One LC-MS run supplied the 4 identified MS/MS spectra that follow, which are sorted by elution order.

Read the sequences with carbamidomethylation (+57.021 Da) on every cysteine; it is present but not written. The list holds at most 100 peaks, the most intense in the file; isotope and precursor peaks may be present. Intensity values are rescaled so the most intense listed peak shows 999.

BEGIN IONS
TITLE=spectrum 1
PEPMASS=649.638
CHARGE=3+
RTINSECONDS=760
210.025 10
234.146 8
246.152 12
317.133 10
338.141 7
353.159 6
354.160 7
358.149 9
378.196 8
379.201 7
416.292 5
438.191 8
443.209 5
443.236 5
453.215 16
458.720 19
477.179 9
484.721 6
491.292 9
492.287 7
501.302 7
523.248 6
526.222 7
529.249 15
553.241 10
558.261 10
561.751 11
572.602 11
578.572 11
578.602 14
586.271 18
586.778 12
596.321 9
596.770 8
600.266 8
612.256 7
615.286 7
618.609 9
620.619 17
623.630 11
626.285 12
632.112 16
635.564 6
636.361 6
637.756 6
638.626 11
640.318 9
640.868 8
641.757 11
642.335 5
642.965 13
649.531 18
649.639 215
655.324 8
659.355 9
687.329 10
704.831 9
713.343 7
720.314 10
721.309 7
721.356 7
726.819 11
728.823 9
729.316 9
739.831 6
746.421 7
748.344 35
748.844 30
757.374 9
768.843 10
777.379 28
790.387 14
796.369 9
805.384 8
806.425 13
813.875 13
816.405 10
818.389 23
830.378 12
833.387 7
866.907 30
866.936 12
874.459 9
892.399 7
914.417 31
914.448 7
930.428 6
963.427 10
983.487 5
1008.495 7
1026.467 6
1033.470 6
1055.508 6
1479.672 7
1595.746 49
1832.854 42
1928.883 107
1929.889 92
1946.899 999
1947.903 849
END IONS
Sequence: NTHVYAFAEHGNDLGSSK (90%)
Explained intensity: 70%
Neutral mass: 1945.892 Da
Fragment assignments:
234.146  y2
353.159  b3
378.196  y4
491.292  y5
615.286  b5
649.639  precursor³⁺
720.314  b13-NH3²⁺
728.823  b13²⁺
739.831  y14-NH3²⁺
748.344  y14²⁺
748.844  y14²⁺+i
777.379  y8
813.875  b15²⁺
833.387  b7
892.399  b17-NH3²⁺
914.417  y9
1026.467  y10-NH3
1033.470  b9
1832.854  y17
1946.899  precursor
1947.903  precursor+i

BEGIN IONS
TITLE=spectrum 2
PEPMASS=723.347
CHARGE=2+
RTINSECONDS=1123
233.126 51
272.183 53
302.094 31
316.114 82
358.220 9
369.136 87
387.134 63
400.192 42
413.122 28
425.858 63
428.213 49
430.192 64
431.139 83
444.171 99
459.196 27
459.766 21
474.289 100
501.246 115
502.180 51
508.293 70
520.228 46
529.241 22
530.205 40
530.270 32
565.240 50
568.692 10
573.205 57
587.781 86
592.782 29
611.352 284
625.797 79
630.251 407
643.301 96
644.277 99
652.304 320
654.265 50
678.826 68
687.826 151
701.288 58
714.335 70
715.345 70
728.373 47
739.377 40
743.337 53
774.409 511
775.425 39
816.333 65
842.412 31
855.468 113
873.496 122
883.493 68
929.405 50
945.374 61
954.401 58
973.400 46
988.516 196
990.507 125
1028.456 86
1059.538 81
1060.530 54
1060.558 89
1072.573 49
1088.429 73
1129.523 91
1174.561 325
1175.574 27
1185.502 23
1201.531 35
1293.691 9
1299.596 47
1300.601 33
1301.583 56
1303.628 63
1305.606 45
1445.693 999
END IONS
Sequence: AAEDADVYHDLVK (99%)
Explained intensity: 45%
Neutral mass: 1444.679 Da
Fragment assignments:
302.094  internal DAD
316.114  internal AED
369.136  b4-H2O
400.192  internal VYH
431.139  internal EDAD
474.289  y4
529.241  internal YHDL
530.270  y9²⁺
573.205  b6
587.781  y10²⁺
611.352  y5
643.301  y11-H2O²⁺
652.304  y11²⁺
654.265  b7-H2O
678.826  y12-H2O²⁺
687.826  y12²⁺
714.335  precursor-H2O²⁺
774.409  y6
855.468  y7-H2O
873.496  y7
954.401  b9-H2O
988.516  y8
1059.538  y9
1174.561  y10
1175.574  y10+i
1299.596  b12
1300.601  b12+i
1303.628  y11

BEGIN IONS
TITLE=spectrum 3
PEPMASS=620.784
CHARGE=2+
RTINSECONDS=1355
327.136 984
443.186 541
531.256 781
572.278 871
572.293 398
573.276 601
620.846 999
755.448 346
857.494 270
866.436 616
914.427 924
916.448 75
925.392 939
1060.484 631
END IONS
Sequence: YYNLDAYYR (90%)
Explained intensity: 45%
Neutral mass: 1239.553 Da
Fragment assignments:
327.136  b2
572.278  y4
573.276  y4+i
914.427  y7
1060.484  y8-NH3

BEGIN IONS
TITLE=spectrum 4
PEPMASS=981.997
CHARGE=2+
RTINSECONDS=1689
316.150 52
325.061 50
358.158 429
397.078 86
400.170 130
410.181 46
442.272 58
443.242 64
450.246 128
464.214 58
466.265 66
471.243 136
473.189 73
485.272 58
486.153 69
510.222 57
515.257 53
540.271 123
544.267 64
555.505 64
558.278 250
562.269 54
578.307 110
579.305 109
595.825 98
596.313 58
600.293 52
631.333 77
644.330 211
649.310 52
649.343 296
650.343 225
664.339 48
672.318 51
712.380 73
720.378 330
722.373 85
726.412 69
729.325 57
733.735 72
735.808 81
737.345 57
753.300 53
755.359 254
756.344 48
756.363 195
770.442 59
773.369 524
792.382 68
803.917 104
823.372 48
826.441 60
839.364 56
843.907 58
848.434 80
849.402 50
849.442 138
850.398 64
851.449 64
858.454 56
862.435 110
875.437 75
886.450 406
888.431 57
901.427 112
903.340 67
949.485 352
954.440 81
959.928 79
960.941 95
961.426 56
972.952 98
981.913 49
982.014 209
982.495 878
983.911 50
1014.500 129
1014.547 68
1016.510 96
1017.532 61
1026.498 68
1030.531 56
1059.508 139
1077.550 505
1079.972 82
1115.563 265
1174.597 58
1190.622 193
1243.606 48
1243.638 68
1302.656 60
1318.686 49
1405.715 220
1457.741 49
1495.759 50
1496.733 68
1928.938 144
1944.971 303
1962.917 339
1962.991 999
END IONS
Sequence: IEDLSSQLQTQAAQQFR (99%)
Explained intensity: 50%
Neutral mass: 1961.979 Da
Fragment assignments:
316.150  internal DLS
358.158  b3
450.246  y3
471.243  b4
540.271  b5-H2O
558.278  b5
578.307  y4
595.825  y10²⁺
649.343  y5
650.343  y5+i
720.378  y6
755.359  b7-H2O
756.344  b7-NH3
756.363  b7-H2O+i
773.369  b7
848.434  y7
858.454  a8
886.450  b8
949.485  y8
1014.500  b9
1077.550  y9
1115.563  b10
1190.622  y10
1243.606  b11
1318.686  y11
1405.715  y12
1495.759  b14-H2O
1496.733  b14-NH3
1962.991  precursor

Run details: The sample is from Nicotiana benthamiana. The study searches for host protein partners of the beet necrotic yellow vein virus silencing suppressor p14 in Nicotiana benthamiana leaves. Partners were captured by anti-Flag immunoprecipitation of transiently expressed Flag-p14 (against untagged p14) and by TurboID proximity labelling of TurboID-EYFP-p14 (against TurboID-EYFP), three biological replicates per construct, followed by LC-MS/MS. Sample conditions: material: leaf; treatment: TurboID-EYFP-p14 (bait); extract: streptavidin enrichment of biotinylated proteins; dose: 200 µM biotin; time: 40 h post-infiltration plus 6 h biotin; method: timsTOF Pro 2, DDA. Peptides were produced with trypsin as the protease.